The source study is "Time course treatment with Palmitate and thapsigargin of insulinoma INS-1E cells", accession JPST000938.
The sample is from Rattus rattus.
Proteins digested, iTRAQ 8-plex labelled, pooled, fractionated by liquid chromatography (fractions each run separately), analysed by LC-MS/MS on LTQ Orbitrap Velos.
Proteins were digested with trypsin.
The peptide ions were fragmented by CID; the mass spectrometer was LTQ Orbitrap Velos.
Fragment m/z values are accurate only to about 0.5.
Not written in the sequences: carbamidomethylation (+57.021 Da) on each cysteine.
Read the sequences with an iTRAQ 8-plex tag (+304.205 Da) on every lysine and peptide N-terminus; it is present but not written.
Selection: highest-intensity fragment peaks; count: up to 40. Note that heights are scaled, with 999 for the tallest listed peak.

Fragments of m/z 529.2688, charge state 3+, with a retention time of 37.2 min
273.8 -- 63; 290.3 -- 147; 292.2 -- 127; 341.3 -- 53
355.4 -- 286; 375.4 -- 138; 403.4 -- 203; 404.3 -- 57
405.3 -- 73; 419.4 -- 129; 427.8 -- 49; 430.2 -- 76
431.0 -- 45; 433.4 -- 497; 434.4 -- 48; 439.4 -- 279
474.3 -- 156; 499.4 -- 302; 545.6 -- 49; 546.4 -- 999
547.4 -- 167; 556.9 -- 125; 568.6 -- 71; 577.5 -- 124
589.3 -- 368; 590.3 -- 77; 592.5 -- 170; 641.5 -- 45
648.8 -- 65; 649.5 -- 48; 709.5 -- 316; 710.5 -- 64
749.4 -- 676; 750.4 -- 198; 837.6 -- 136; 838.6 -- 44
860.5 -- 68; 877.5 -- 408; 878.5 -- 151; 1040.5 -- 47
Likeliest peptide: QLYQCDAIDR
Est. probability: 0.99
Calculated mass: 1584.7873 Da | Mass error: -1.7 ppm | Share of listed intensity explained: 91% | Backbone bonds with an ion: 8 of 9 | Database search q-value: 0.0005
Peak annotations: 290.3 (y2), 355.4 (b3²⁺), 375.4 (y6²⁺), 403.4 (y3), 404.3 (y3 M+1), 405.3 (a1), 419.4 (b4²⁺), 430.2 (y7-H2O²⁺), 433.4 (b1), 434.4 (b1 M+1), 439.4 (y7²⁺), 474.3 (y4), 499.4 (b5²⁺), 546.4 (b2), 547.4 (b2 M+1), 556.9 (b6²⁺), 577.5 (y9²⁺), 589.3 (y5), 590.3 (y5 M+1), 592.5 (b7²⁺), 709.5 (b3), 710.5 (b3 M+1), 749.4 (y6), 750.4 (y6 M+1), 837.6 (b4), 838.6 (b4 M+1), 860.5 (y7-NH3), 877.5 (y7), 878.5 (y7 M+1), 1040.5 (y8)